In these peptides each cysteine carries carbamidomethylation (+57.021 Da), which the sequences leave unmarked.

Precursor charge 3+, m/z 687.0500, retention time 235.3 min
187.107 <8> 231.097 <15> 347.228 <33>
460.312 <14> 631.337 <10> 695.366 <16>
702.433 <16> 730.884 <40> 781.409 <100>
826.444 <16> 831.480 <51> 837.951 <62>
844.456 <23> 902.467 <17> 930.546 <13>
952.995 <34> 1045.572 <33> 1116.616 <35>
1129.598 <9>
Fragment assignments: 347.23 y3; 460.31 y4; 702.43 y6; 831.48 y7; 930.55 y8; 1045.57 y9; 1116.62 y10; 844.46 b8; 1129.60 b11; 826.44 b8-H2O; 187.11 int. SV
Best candidate: VVKGEMLSVADVEEILSIK
ID confidence: 0.90
PTMs: none; Molecular formula: C91H159N21O30S; Error: -0.0 ppm; Matched intensity: 46%; Neutral mass: 2058.128 Da

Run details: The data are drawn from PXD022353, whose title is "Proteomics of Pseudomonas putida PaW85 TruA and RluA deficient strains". The biological source of the sample is Pseudomonas putida KT2440. Experimental condition: strain: PaW85 (KT2440 isogenic); material: whole cells; genotype: wild type; medium: M9 glucose + casamino acids; time: mid-log phase. For digestion, trypsin was used. The mass spectrometer was LTQ Orbitrap XL.